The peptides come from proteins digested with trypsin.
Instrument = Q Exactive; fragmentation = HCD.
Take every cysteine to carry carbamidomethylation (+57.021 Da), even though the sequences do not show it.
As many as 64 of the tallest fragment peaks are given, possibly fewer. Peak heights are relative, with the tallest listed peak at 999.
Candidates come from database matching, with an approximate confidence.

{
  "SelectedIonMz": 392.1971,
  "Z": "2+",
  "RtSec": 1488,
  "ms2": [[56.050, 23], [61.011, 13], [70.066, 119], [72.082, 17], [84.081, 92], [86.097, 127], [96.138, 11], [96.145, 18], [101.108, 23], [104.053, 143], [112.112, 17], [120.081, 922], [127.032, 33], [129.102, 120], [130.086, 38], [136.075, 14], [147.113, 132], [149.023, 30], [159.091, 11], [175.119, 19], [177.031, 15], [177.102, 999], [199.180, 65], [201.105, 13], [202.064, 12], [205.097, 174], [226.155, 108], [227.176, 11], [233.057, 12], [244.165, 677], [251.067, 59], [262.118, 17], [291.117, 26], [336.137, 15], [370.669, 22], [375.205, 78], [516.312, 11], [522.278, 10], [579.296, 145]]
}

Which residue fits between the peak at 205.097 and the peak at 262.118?
The residue mass of glycine (G) is 57.021, which matches the gap of 57.021.

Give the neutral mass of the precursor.
The m/z less the proton mass (1.00728), all multiplied by 2, is 782.380 Da.

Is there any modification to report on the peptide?
No reportable modification.

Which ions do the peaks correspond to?
m/z 147.113: y1 +K
m/z 244.165: y2 +P
m/z 375.205: y3 +M
m/z 522.278: y4 +F
m/z 579.296: y5 +G
m/z 205.097: b2 +GF
m/z 262.118: b3 +G
m/z 129.102: y1-H2O
m/z 130.086: y1-NH3
m/z 226.155: y2-H2O
m/z 177.102: a2
m/z 336.137: internal-GFM
m/z 70.066: imm P
m/z 84.081: imm K-NH3
m/z 101.108: imm K
m/z 104.053: imm M
m/z 120.081: imm F

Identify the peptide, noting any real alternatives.
GFGFMPK
Match confidence: 98%

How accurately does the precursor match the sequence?
The mass error is +1.4 ppm, as the calculated m/z is 392.1965.

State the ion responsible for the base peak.
The identity of the m/z 177.102 peak is a2: the first 2 residues (GF), charge 1+, minus CO.